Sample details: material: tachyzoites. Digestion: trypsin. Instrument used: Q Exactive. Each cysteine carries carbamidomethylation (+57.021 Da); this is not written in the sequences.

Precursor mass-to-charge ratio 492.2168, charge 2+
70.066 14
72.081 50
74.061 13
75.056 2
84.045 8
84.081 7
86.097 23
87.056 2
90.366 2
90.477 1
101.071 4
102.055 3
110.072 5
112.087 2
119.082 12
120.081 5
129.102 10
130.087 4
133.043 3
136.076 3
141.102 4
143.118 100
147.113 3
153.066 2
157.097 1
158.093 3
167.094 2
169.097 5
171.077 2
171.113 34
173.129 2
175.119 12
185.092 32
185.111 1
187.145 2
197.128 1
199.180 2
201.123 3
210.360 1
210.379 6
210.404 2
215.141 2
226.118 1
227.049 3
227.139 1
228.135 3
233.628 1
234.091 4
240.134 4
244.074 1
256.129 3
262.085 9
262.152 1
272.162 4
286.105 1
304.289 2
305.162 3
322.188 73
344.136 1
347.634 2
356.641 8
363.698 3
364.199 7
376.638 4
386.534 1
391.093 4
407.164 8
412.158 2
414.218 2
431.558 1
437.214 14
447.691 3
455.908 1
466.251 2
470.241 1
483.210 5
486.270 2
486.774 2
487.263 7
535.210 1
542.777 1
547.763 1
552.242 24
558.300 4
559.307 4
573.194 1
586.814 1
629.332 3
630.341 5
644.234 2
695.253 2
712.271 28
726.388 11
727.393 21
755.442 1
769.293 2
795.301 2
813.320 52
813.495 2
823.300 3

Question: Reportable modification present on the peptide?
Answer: The answer is no.

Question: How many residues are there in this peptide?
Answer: Its length is 8 residues.

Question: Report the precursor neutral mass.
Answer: The neutral mass is 982.419 Da, from (m/z − 1.00728) × 2.

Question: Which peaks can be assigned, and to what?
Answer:
175.119  y1
322.188  y2
437.214  y3
552.242  y4
712.271  y5
356.641  y5 2+
813.320  y6
407.164  y6 2+
171.113  b2
272.162  b3
158.093  y1-NH3
305.162  y2-NH3
535.210  y4-NH3
347.634  y5-H2O 2+
447.691  y7-H2O 2+
644.234  b6-H2O
143.118  a2
483.210  prec-H2O 2+
173.129  VT-CO internal
201.123  VT internal
234.091  TC-CO internal
244.074  TC-H2O internal
262.085  TC internal
391.093  CDD internal
72.081  V immonium
74.061  T immonium
112.087  R-NH3 immonium
120.081  F immonium
133.043  C(cam) immonium

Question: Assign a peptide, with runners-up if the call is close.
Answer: AVTCDDFR (very high, 99%)

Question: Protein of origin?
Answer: Putative aminopeptidase N (TGGT1_224350A, S7WBR7), residues 953 to 960.

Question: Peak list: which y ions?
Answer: y1, y2, y3, y4, y5 and y6.

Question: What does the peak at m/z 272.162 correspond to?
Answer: m/z 272.162 is due to b3, that is, the first 3 residues (AVT), charge 1+.